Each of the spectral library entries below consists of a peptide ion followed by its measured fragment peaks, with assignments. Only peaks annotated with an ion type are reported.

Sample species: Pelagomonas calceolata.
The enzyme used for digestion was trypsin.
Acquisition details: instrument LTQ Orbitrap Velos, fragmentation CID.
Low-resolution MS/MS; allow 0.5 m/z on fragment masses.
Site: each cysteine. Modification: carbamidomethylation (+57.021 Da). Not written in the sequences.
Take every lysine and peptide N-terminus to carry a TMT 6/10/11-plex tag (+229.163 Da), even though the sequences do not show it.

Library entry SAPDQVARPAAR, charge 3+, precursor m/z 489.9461
175.09[58] <y1>
388.20[169] <b2>
389.18[26] <b2 iso1>
414.23[205] <y4>
415.21[53] <y4 iso1>
434.82[999] <y8 2+>
528.12[82] <b8 2+>
600.32[452] <b4>
601.32[147] <b4 iso1>
624.38[169] <y6-NH3>
625.38[71] <y6-NH3 iso1>
647.39[138] <b11 2+>
728.35[82] <b5>
729.53[29] <b5 iso1>
Probability: 99%

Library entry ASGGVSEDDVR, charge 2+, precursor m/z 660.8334
257.13[58] <y2-NH3>
273.14[31] <a1>
274.14[885] <y2>
301.15[58] <b1>
388.23[48] <b2>
389.18[104] <y3>
390.26[27] <y3 iso1>
502.27[54] <b4>
503.21[15] <b4 iso1>
504.22[38] <y4>
505.42[13] <y4 iso1>
573.33[53] <a5>
601.35[125] <b5>
688.42[36] <b6>
689.61[18] <b6 iso1>
720.39[20] <y6>
817.49[89] <b7>
818.42[24] <b7 iso1>
932.50[199] <b8>
1020.51[61] <y10>
1021.49[21] <y10 iso1>
1029.57[32] <b9-H2O>
1030.57[21] <b9-H2O iso1>
1047.54[999] <b9>
1048.53[479] <b9 iso1>
1146.60[51] <b10>
1147.61[19] <b10 iso1>
Probability: 99%

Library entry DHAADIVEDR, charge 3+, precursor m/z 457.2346
175.11[58] <y1>
241.72[200] <b2 2+>
277.21[342] <b3 2+>
290.17[112] <y2>
312.70[194] <b4 2+>
345.20[61] <b1>
361.21[53] <b5-H2O 2+>
370.26[999] <b5 2+>
419.22[218] <y3>
420.20[36] <y3 iso1>
426.76[206] <b6 2+>
482.27[267] <b2>
483.24[70] <b2 iso1>
518.30[422] <y4>
519.31[99] <y4 iso1>
541.01[92] <b8 2+>
553.34[44] <b3>
554.28[13] <b3 iso1>
631.36[139] <y5>
632.40[45] <y5 iso1>
739.43[71] <b5>
740.41[20] <b5 iso1>
746.42[205] <y6>
747.40[75] <y6 iso1>
817.47[89] <y7>
818.47[28] <y7 iso1>
Probability: 99%

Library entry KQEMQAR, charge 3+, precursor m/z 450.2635
175.07[176] <y1>
423.01[498] <b3 2+>
488.49[356] <b4 2+>
505.31[131] <y4>
506.28[39] <y4 iso1>
552.61[925] <b5 2+>
588.13[999] <b6 2+>
Probability: 99%

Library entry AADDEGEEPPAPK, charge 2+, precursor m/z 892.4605
372.44[39] <b2>
376.30[77] <y1>
473.31[749] <y2>
474.26[116] <y2 iso1>
487.25[230] <b3>
488.28[31] <b3 iso1>
544.36[118] <y3>
545.31[39] <y3 iso1>
602.29[404] <b4>
603.48[42] <b4 iso1>
641.41[138] <y4>
642.36[39] <y4 iso1>
703.27[35] <a5>
720.50[27] <y5-H2O>
731.35[142] <b5>
732.51[41] <b5 iso1>
738.50[931] <y5>
739.44[275] <y5 iso1>
788.45[81] <b6>
789.64[15] <b6 iso1>
849.50[137] <y6-H2O>
917.41[232] <b7>
918.56[77] <b7 iso1>
1018.50[122] <a8>
1028.43[52] <b8-H2O>
1029.50[14] <b8-H2O iso1>
1046.44[999] <b8>
1047.46[373] <b8 iso1>
1053.56[89] <y8>
1054.52[32] <y8 iso1>
1143.54[67] <b9>
1144.58[30] <b9 iso1>
1164.66[28] <y9-H2O>
1182.61[117] <y9>
1183.63[83] <y9 iso1>
1283.57[32] <a11>
1293.60[15] <b11-H2O>
1294.71[10] <b11-H2O iso1>
1297.68[118] <y10>
1298.63[57] <y10 iso1>
1311.64[212] <b11>
1312.61[132] <b11 iso1>
Probability: 99%

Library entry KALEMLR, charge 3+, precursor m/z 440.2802
158.04[62] <y1-NH3>
175.10[177] <y1>
294.26[78] <b1 2+>
329.70[106] <b2 2+>
450.99[797] <b4 2+>
516.51[999] <b5 2+>
548.38[63] <y4>
573.35[451] <b6 2+>
732.50[44] <y6>
733.47[23] <y6 iso1>
Probability: 99%